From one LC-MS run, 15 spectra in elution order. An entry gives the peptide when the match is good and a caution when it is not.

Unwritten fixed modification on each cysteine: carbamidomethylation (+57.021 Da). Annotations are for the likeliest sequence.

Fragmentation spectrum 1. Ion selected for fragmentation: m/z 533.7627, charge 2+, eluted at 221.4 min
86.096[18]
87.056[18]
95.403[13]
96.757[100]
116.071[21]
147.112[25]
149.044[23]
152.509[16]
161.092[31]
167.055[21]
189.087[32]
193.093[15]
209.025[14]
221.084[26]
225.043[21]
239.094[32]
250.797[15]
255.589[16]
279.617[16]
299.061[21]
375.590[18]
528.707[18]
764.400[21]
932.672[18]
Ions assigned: nothing assigned
Best match: no peptide assigned

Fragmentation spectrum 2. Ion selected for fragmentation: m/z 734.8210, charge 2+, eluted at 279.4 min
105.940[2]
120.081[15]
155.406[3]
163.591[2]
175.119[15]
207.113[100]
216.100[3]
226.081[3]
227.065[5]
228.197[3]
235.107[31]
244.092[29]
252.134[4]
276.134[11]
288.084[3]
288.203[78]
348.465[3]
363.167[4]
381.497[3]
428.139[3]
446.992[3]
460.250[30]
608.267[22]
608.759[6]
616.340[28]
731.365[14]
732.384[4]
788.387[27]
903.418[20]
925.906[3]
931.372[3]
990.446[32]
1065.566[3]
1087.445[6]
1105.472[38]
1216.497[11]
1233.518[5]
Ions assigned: nothing assigned
Best match: unidentified

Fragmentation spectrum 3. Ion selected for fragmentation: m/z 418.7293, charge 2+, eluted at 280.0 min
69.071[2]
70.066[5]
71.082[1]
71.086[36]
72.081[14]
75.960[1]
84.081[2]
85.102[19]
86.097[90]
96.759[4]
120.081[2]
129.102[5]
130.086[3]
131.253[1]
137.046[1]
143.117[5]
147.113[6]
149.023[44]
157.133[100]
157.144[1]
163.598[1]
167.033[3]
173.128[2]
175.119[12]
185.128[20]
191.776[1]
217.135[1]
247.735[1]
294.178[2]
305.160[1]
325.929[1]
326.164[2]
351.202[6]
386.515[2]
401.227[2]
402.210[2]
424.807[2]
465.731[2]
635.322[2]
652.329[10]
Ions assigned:
84.081	immonium K-17
86.097	immonium L/I
120.081	immonium F
129.102	y1-18
130.086	y1-17
147.113	y1
157.133	a2
185.128	b2
294.178	y2
351.202	y3
652.329	y6
Best match: AIATEGFK [very low]

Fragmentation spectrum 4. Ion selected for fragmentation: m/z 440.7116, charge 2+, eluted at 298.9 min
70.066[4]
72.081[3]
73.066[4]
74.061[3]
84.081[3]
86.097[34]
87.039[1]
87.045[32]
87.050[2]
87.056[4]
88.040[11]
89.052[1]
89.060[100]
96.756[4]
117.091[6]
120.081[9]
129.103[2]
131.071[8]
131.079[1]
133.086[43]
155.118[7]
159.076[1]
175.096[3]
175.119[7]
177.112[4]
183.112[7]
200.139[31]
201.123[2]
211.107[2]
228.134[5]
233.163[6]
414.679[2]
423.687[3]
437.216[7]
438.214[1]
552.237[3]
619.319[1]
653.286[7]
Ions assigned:
74.061	immonium T
86.097	immonium L/I
87.056	a1
88.040	immonium D
120.081	immonium F
175.119	y1
200.139	a2
211.107	b2-17
228.134	b2
437.216	y3
552.237	y4
653.286	y5
Best match: NLTDFDR [low]

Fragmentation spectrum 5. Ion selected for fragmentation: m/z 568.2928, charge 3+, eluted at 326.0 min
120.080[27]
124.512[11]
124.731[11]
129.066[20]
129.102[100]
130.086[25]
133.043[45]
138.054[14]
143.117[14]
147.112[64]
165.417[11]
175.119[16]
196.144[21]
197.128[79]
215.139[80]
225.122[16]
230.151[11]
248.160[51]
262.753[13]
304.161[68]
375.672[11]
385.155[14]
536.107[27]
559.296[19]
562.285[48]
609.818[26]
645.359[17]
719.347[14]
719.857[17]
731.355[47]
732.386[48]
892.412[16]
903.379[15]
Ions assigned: nothing assigned
Best match: not identified

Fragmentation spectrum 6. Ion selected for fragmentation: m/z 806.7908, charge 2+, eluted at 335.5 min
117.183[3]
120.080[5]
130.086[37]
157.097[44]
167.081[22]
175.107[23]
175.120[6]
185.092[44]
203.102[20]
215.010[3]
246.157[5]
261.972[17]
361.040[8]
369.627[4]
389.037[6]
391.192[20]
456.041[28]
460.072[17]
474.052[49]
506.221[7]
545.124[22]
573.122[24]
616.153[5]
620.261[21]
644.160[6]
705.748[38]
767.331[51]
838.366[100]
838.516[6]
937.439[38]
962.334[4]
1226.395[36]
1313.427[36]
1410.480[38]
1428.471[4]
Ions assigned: nothing assigned
Best match: no peptide assigned

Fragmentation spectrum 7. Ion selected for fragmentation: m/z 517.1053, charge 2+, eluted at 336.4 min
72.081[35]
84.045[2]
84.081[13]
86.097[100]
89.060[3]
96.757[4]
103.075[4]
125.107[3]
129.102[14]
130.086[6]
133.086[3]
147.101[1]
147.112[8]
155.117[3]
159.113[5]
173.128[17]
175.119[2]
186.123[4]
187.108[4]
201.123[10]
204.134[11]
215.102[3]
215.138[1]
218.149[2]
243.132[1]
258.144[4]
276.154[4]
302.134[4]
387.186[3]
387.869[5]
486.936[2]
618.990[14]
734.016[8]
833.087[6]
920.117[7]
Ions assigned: nothing assigned
Best match: unidentified

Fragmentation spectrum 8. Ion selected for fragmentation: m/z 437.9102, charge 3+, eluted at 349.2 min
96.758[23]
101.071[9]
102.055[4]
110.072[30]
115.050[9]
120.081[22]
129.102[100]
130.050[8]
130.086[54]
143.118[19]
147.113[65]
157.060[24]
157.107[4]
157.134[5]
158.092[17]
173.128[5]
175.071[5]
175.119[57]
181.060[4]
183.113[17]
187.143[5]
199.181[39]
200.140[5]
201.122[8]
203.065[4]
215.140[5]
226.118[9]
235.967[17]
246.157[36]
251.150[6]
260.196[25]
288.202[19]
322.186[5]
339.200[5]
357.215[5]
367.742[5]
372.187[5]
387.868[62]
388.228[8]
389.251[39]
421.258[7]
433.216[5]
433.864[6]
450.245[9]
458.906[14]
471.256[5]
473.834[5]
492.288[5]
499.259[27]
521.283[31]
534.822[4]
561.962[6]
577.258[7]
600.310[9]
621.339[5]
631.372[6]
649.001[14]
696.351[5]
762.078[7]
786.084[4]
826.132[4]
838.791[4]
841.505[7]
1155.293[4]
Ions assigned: nothing assigned
Best match: unknown

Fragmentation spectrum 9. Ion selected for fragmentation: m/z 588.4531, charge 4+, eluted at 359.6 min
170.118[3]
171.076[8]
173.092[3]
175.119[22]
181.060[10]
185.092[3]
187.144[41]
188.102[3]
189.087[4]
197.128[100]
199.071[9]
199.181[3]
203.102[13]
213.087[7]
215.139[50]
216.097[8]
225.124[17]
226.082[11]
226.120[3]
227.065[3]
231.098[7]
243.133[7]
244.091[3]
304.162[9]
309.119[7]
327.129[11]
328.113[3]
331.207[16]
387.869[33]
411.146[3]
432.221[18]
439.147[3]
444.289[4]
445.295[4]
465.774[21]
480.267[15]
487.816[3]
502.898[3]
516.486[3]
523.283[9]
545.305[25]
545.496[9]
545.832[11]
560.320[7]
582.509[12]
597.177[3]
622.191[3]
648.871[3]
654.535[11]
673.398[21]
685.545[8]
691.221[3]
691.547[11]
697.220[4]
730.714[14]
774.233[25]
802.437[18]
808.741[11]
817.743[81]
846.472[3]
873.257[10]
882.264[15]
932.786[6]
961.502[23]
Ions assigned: nothing assigned
Best match: no reliable match

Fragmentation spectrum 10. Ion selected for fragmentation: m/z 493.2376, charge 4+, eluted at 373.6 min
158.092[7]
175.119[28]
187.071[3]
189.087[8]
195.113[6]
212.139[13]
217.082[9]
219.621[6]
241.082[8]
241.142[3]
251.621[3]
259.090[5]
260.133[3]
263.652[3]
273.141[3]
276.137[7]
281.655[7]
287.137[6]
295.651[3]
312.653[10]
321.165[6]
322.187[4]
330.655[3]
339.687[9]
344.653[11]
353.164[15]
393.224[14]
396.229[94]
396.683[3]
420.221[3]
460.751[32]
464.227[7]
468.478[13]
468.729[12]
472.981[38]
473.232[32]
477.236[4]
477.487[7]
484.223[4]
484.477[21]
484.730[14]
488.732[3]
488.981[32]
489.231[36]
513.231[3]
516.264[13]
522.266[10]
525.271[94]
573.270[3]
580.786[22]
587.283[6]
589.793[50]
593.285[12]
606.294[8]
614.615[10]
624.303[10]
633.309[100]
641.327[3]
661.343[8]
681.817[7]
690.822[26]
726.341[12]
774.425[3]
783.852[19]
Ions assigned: nothing assigned
Best match: unidentified

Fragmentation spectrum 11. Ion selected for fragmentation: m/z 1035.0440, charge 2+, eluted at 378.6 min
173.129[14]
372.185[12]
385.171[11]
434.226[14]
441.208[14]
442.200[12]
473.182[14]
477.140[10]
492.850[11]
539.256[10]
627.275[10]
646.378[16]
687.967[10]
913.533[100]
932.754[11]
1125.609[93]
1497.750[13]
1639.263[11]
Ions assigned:
173.129	a2
372.185	internal ISGN
434.226	y4
441.208	b5-18
442.200	b5-17
646.378	y6
913.533	y9
1125.609	y11
Best match: SISGNLGSDIPDPGIVLEGTK [low]

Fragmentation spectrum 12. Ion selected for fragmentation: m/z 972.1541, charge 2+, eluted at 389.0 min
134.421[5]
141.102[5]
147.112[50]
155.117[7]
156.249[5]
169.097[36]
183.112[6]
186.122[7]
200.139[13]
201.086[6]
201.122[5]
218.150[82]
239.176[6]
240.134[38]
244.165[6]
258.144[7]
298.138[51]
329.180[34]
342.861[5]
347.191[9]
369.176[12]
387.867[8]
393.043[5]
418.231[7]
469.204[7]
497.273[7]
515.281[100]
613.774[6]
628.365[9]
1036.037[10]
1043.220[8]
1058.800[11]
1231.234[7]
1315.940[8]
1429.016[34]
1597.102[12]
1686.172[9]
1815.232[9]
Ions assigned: nothing assigned
Best match: no reliable match

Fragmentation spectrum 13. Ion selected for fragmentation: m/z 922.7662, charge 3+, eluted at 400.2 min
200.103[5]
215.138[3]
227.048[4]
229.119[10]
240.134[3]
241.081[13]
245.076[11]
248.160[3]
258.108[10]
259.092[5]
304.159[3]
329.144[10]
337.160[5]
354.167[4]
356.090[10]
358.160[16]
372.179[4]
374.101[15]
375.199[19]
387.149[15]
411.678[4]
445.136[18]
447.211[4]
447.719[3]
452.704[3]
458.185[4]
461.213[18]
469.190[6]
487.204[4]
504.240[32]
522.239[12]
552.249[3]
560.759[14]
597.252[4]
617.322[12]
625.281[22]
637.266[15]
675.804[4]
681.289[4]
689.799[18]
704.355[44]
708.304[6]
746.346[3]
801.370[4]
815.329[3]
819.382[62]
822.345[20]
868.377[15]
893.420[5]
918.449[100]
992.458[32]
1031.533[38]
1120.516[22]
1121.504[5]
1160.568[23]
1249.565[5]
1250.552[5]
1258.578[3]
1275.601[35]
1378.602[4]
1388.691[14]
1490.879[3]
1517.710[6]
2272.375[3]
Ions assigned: nothing assigned
Best match: no reliable match

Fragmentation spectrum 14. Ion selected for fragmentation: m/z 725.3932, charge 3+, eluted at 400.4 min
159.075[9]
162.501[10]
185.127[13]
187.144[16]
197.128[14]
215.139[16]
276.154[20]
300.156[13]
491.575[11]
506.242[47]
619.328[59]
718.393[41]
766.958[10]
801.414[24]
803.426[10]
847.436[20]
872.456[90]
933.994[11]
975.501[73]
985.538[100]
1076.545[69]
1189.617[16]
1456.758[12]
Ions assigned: nothing assigned
Best match: unidentified

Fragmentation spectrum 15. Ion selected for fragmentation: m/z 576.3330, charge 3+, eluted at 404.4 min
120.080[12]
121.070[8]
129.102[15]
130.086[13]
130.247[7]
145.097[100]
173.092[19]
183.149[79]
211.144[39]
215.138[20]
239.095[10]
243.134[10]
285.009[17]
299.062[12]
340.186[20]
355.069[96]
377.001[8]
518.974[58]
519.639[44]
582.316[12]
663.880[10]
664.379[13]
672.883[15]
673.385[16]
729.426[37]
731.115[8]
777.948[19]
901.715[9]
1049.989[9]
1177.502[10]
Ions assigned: nothing assigned
Best match: unassigned

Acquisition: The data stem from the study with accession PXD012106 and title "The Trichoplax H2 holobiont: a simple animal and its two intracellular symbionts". Species of origin: Trichoplax sp. H2. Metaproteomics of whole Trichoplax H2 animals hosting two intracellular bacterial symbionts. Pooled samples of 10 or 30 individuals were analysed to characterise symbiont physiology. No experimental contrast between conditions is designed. Recorded for this sample: material: whole animals. For digestion, trypsin was used. The measurements used Q Exactive as the mass spectrometer and HCD for fragmentation.